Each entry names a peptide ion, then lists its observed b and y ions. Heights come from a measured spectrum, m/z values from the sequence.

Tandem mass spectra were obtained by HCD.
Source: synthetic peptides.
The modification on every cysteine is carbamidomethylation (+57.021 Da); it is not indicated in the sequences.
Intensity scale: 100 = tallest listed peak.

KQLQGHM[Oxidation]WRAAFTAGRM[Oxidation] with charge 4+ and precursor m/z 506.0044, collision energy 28
166.053 100 y1
276.134 5 y5^2
346.696 12 b6^2
379.176 21 y3
441.896 9 b11^3
450.213 28 y4
490.919 17 b12^3
524.602 17 b13^3
551.258 25 y14^3
551.261 25 y5
588.952 36 y15^3
591.795 23 y10^2
619.321 17 b16^3
631.638 37 y16^3
662.341 9 b11^2
665.313 33 y11^2
735.875 17 b12^2
786.399 7 b13^2
826.383 7 y14^2

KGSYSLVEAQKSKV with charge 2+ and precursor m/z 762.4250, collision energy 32
186.124 14 b2
246.181 54 y2
273.156 13 b3
333.213 56 y3
436.219 18 b4
461.308 40 y4
589.367 10 y5
636.335 32 b6
639.838 58 b12^2
660.404 25 y6
698.378 9 y13^2
703.886 100 b13^2
735.404 43 b7
789.446 44 y7
864.446 46 b8
888.515 36 y8
935.483 38 b9
1001.599 25 y9
1063.542 54 b10
1088.631 35 y10
1191.637 49 b11
1278.669 17 b12
1395.748 23 y13

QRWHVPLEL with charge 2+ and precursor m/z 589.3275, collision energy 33
132.102 14 y1
285.167 5 b2
304.656 16 b4^2
354.190 28 b5^2
374.229 5 y3
402.717 21 b6^2
459.259 12 b7^2
471.281 32 y4
523.780 10 b8^2
570.350 3 y5
608.305 50 b4
707.374 100 b5
917.510 6 b7
1046.553 4 b8

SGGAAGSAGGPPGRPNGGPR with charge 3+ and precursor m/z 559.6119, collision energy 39
145.061 22 b2
175.119 25 y1
202.082 62 b3
272.172 4 y2
273.119 22 b4
344.156 3 b5
454.246 4 y9^2
502.773 19 y10^2
531.284 15 y11^2
559.794 50 y12^2
595.313 34 y13^2
597.310 21 y6
638.829 34 y14^2
667.340 100 y15^2
702.858 64 y16^2
738.377 13 y17^2
766.887 4 y18^2

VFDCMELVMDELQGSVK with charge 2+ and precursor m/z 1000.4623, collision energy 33
147.113 14 y1
246.181 10 y2
247.144 32 b2
333.213 12 y3
362.171 29 b3
390.235 53 y4
518.293 34 y5
522.202 15 b4
631.377 27 y6
653.242 8 b5
760.420 27 y7
782.285 15 b6
875.447 41 y8
877.394 2 y15^2
895.369 13 b7
994.437 4 b8
1006.487 100 y9
1218.640 39 y11
1347.682 30 y12
1478.723 14 y13
1753.781 7 y15

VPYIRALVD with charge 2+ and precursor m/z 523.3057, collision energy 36
134.045 11 y1
197.128 10 b2
233.113 3 y2
315.192 1 b5^2
350.711 1 b6^2
360.192 1 b3
407.253 12 b7^2
417.234 1 y4
456.787 1 b8^2
473.276 1 b4
473.771 24 y8^2
573.336 15 y5
629.377 2 b5
686.420 63 y6
700.414 3 b6
813.498 22 b7
849.483 100 y7
912.567 1 b8
946.536 48 y8

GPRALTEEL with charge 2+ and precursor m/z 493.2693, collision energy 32
132.102 51 y1
155.081 1 b2
261.145 4 y2
298.679 3 b6^2
311.183 5 b3
363.201 4 b7^2
382.220 6 b4
427.722 1 b8^2
495.304 24 b5
596.352 26 b6
725.394 100 b7
854.437 71 b8

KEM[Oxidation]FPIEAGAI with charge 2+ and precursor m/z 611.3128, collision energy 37
132.102 100 y1
203.139 38 y2
258.145 5 b2
260.160 4 y3
325.154 24 b5^2
381.696 6 b6^2
405.180 10 b3
446.218 14 b7^2
481.736 5 b8^2
552.249 79 b4
649.301 16 b5
762.385 74 b6
891.428 76 b7
962.465 4 b8
1019.487 26 b9
1090.524 7 b10

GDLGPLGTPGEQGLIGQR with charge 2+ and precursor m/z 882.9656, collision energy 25
175.119 3 y1
286.140 1 b3
343.161 3 b4
360.199 16 y3
440.214 4 b5
473.283 6 y4
527.786 4 y10^2
553.298 12 b6
578.309 1 y11^2
586.367 1 y5
606.820 1 y12^2
610.320 7 b7
643.389 6 y6
663.362 1 y13^2
711.367 22 b8
711.889 37 y14^2
740.399 26 y15^2
771.447 6 y7
796.941 9 y16^2
808.420 1 b9
854.455 1 y17^2
865.441 3 b10
900.490 2 y8
957.511 5 y9
994.484 1 b11
1054.564 100 y10
1122.543 1 b12
1155.612 15 y11
1179.564 1 b13
1212.633 29 y12
1292.648 1 b14
1325.717 2 y13
1405.732 3 b15
1422.770 5 y14
1479.791 2 y15
1590.812 1 b17

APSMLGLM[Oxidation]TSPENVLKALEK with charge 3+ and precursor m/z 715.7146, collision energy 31
147.113 25 y1
169.097 35 b2
256.129 42 b3
276.155 19 y2
387.170 23 b4
389.239 12 y3
457.787 15 y8^2
460.277 30 y4
500.254 30 b5
557.275 12 b6
570.835 72 y10^2
588.372 31 y5
614.351 26 y11^2
664.875 13 y12^2
670.359 27 b7
701.456 44 y6
738.392 34 y13^2
794.934 18 y14^2
800.524 13 y7
817.395 14 b8
823.445 96 y15^2
879.987 49 y16^2
914.567 28 y8
918.442 7 b9
945.507 17 y17^2
989.023 47 y18^2
1005.474 9 b10
1037.550 3 y19^2
1043.609 12 y9
1140.662 100 y10
1227.694 20 y11
1328.742 16 y12

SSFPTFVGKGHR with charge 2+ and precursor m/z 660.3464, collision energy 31
175.071 5 b2
175.119 14 y1
312.178 1 y2
322.140 3 b3
327.196 1 y6^2
369.199 8 y3
400.730 7 y7^2
419.193 1 b4
451.254 8 y8^2
497.294 4 y4
499.780 100 y9^2
520.240 1 b5
554.316 31 y5
573.314 25 y10^2
616.830 2 y11^2
653.384 21 y6
667.309 1 b6
766.377 1 b7
800.453 16 y7
901.500 18 y8
998.553 60 y9
1145.621 3 y10